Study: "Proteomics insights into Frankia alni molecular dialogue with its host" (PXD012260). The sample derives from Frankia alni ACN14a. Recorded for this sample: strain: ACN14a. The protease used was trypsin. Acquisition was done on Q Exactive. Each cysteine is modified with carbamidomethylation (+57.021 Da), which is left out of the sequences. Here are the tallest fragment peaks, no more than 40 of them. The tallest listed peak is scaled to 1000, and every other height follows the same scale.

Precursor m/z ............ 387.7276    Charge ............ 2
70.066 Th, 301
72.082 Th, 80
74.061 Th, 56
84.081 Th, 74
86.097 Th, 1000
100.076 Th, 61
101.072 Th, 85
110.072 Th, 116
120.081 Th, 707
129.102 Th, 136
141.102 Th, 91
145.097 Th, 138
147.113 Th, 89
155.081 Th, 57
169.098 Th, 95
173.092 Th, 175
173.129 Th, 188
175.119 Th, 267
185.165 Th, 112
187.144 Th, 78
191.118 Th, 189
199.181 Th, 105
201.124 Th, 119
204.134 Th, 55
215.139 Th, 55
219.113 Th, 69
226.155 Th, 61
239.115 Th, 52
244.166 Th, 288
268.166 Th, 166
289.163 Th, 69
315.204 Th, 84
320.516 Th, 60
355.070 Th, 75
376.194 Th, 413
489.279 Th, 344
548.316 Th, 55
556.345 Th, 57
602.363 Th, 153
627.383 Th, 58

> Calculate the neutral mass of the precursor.
The expression (m/z − 1.00728) × 2 evaluates to 773.441 Da.

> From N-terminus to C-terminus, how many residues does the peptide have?
It has 8 residues.

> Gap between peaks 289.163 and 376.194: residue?
The residue matching the gap of 87.031 is serine (S), residue mass 87.032.

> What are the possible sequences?
ATLLSGGR
Confidence: 0.99
Other possibilities: none in contention

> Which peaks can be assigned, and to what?
imm. T 74.06; imm. L/I 86.10; a2+ 145.10; b2-H2O+ 155.08; b2+ 173.09; internal-LS-CO 173.13; y1+ 175.12; internal-TL-CO 187.14; internal-LS 201.12; internal-TL 215.14; b3-H2O+ 268.17; y3+ 289.16; y4+ 376.19; y5+ 489.28; y6+ 602.36